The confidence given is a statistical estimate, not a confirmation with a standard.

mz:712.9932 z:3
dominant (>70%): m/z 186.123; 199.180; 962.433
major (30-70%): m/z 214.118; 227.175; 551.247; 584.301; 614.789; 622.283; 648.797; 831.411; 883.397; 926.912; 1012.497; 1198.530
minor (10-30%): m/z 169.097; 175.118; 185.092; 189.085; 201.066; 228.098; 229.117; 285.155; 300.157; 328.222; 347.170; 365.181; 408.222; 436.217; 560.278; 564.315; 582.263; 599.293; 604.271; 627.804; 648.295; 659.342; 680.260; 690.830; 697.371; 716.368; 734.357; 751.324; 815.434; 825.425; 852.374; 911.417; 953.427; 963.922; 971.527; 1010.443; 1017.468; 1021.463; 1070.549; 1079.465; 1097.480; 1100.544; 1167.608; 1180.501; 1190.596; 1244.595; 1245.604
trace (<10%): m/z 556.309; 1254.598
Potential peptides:
1) NVASGGGGVGDGVQEPTTGNWR plus a sodium ion in place of a proton (+21.982 Da), site not determined (prob. 40%)
2) none of these (prob. 60%)
Neutral mass: 2135.958 Da
Ions assigned: 175.118 y1, 186.123 a2, 214.118 b2, 285.155 b3, 300.157 internal-PTT, 582.263 b8-H2O, 734.357 y6, 831.411 y7, 883.397 y18++, 926.912 y19++, 953.427 y20-H2O++, 962.433 y20++, 1244.595 y11, 1245.604 y11 isotope

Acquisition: Sample source (organism): Homo sapiens. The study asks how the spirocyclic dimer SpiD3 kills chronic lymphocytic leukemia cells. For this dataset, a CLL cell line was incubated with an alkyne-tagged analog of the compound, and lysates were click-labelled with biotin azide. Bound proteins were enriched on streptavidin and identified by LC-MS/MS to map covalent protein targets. The sample: strain: OSU-CLL; material: cells; treatment: alkyne-tagged analog 19; time: 2 h; extract: click-chemistry biotin azide streptavidin pull-down, tryptic digest. Protease used: trypsin. MS2 spectra: HCD, acquired on Orbitrap Fusion Lumos.